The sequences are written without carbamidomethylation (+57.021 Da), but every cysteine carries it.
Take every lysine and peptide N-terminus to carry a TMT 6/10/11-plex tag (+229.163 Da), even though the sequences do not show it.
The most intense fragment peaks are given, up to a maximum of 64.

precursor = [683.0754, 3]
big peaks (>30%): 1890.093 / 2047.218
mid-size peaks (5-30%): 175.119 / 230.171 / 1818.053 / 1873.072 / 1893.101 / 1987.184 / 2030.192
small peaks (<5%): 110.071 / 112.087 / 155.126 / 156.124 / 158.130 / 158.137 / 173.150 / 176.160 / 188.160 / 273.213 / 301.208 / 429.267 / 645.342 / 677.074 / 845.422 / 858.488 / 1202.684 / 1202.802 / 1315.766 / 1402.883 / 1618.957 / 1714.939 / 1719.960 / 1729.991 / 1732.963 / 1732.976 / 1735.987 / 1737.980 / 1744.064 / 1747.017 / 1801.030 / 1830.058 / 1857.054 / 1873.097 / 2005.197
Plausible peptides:
1) AQSEAEKLAKER (0.90)
Mods: only the fixed ones; Calculated monoisotopic mass: 2046.2042 Da; Source protein: Moesin (MSN, P26038); Location: 382-393; Taxon: Homo sapiens; Residues the ladder does not order: S3-E4, A5-E6, A9-K10
Ion assignments:
2047.218,p
230.171,intact tag
175.119,y1
301.208,b1
1202.802,y6
1402.883,y8
1747.017,y11
1618.957,y10
645.342,b4
429.267,b2
273.213,a1
1873.097,b11
1202.684,b7
677.074,p-18^3
845.422,b6
1729.991,y11-17
1315.766,b8
112.087,imm. R-17
1744.064,b10

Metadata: In terms of species, the sample is from Homo sapiens. Sample details: strain: iPSC line with NKX2-1 GFP and SFTPC tdTomato reporters; material: iPSC-derived alveolar epithelial type 2 cells; genotype: doxycycline-inducible KRAS G12D in AAVS1; extract: whole proteome; tmt mix: doxycycline vs vehicle. Proteins were digested with trypsin. The experiment used Q Exactive HF-X as its mass spectrometer. Processing: isotope clusters collapsed and converted to charge 1; other peaks left as measured.